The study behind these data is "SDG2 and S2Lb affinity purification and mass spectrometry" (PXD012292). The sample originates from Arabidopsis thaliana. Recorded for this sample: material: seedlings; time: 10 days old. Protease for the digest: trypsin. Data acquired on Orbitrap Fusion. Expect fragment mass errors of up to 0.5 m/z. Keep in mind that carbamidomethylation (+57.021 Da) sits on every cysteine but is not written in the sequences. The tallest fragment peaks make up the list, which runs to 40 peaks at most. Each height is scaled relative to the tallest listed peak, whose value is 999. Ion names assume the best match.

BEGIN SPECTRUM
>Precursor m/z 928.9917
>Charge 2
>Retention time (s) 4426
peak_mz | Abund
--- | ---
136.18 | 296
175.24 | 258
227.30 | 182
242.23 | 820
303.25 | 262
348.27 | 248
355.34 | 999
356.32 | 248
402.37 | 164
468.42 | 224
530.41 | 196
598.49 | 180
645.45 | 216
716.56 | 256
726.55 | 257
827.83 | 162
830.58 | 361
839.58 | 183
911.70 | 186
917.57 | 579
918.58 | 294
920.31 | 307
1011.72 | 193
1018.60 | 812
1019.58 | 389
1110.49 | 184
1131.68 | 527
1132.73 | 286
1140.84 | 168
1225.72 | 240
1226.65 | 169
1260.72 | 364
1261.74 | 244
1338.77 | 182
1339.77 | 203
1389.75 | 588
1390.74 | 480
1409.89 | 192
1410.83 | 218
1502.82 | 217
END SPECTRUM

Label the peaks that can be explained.
175.24 [y1]; 303.25 [y2]; 402.37 [y3]; 530.41 [y4]; 645.45 [y5]; 716.56 [y6]; 830.58 [y7]; 917.57 [y8]; 1018.60 [y9]; 1131.68 [y10]; 1260.72 [y11]; 1389.75 [y12]; 1502.82 [y13]; 242.23 [b2]; 355.34 [b3]; 468.42 [b4]; 726.55 [b6]; 839.58 [b7]; 920.31 [precursor-H2O++]; 356.32 [b3 isotope]; 918.58 [y8 isotope]; 1019.58 [y9 isotope]; 1132.73 [y10 isotope]; 1261.74 [y11 isotope]; 1390.74 [y12 isotope]

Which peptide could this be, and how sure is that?
LQLIEELTSNADQVQR
Match confidence: 99%

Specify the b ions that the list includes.
b2, b3, b4, b6 and b7.